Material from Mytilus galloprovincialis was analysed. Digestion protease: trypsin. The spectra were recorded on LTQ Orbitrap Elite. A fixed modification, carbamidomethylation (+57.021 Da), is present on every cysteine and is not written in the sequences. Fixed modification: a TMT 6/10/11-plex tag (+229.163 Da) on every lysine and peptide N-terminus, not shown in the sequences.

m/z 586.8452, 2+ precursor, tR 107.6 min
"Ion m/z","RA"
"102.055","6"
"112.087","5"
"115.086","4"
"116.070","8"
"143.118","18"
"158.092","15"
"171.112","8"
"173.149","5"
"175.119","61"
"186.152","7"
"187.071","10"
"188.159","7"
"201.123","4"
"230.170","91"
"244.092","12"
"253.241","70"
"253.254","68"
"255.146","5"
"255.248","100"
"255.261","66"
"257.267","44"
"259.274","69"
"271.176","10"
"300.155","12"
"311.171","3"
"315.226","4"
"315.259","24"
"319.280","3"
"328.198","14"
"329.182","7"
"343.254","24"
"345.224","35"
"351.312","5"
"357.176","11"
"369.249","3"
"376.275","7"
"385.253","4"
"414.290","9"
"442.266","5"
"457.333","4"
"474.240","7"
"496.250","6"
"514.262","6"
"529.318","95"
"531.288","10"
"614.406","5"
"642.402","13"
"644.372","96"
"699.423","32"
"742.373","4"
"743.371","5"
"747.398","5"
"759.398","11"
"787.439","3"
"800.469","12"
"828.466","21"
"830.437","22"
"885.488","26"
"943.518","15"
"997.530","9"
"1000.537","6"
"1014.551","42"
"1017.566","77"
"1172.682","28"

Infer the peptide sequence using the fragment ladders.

With m/z 586.8452 and charge 2+, the precursor has a neutral mass of 1171.676 Da.

Reading from the C-terminal end, the y series starts at water plus a proton (19.018):
y1 175.119: +156.101 = R
y3 345.224: +170.105 = a gap, perhaps A + V, or G + L/I
y(n) 531.288: +186.064 = a gap, perhaps W, or A + D, or E + G
y(n) 644.372: +113.084 = L/I
y(n) 759.398: +115.026 = D
y(n) 830.437: +71.039 = A
Intact peptide (MH+) less the final y ion: 342.25 = L/I with the terminal +229.16

We read the b series from the N-terminus, starting from a proton (1.007):
b1 343.254: +342.247 = L/I with the terminal +229.16
b2 414.290: +71.036 = A
b3 529.318: +115.028 = D
b4 642.402: +113.084 = L/I
b5 699.423: +57.021 = G
b6 828.466: +129.043 = E
b7 885.488: +57.022 = G
From the last b ion up to MH+ less water: 269.18 = a gap, perhaps L/I + R

Given the precursor mass, the b ion at 885.488 and the y ion at 175.119 break bonds that are 113.08 apart: L/I

The peptide matched here is LADIGEGIR; its mass is calculated as 1171.676 Da. The masses do not tell L from I, so that choice is not read from the ladders.

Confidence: 99%
Assigned peaks:
m/z 175.119: y1
m/z 345.224: y3
m/z 531.288: y5
m/z 644.372: y6
m/z 759.398: y7
m/z 830.437: y8
m/z 343.254: b1
m/z 414.290: b2
m/z 529.318: b3
m/z 642.402: b4
m/z 699.423: b5
m/z 828.466: b6
m/z 885.488: b7
m/z 158.092: y1-NH3
m/z 271.176: y2-NH3
m/z 328.198: y3-NH3
m/z 514.262: y5-NH3
m/z 742.373: y7-NH3
m/z 315.259: a1
m/z 614.406: a4
m/z 800.469: a6
m/z 1172.682: prec
m/z 244.092: internal-GEG
m/z 300.155: internal-ADI
m/z 357.176: internal-ADIG
m/z 102.055: imm(E)
m/z 112.087: imm(R-NH3)
m/z 230.170: intact tag